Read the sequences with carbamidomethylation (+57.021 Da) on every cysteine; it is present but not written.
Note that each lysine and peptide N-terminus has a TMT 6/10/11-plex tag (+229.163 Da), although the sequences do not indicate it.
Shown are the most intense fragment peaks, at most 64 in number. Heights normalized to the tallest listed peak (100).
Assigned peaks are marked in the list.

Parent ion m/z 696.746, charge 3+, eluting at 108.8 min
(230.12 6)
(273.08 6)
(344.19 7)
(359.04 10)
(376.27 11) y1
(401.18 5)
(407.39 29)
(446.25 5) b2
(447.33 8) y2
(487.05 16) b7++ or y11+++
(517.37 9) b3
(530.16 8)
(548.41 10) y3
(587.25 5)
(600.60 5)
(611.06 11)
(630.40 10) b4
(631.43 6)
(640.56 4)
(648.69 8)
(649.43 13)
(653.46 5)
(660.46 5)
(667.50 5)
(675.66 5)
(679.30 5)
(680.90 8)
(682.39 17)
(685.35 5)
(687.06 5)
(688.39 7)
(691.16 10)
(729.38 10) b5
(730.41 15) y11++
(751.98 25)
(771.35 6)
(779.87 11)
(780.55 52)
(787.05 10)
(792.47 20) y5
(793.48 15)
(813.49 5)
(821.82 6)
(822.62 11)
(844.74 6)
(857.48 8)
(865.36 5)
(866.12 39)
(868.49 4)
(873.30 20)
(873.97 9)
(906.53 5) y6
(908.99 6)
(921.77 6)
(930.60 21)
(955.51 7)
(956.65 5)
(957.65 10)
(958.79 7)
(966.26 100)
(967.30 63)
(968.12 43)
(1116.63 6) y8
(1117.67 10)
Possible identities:
#1 ESAIVSRPLNPFTAK (prob. 99%)
PTMs: only the fixed ones | Source protein: Nitric oxide synthase-interacting protein (NOSIP, Q9Y314) | Organism: Homo sapiens | Residues the ladder does not order: E1-S2, S6-R7, P8-L9, P11-F12

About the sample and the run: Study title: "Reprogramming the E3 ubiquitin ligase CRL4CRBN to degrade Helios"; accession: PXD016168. The sample was sourced from Homo sapiens. Sample conditions: run type: fraction series; strain: Jurkat; material: cells; health: T-cell acute lymphoblastic leukemia cell line; time: 4 hours; tmt channels: vehicle (DMSO) x3, ALV1 1 µM, ALV2 1 µM; fraction: 1. Proteins were subjected to digestion with trypsin. Mass spectrometer Orbitrap Fusion Lumos, fragmentation CID. Fragment m/z values are accurate only to about 0.5.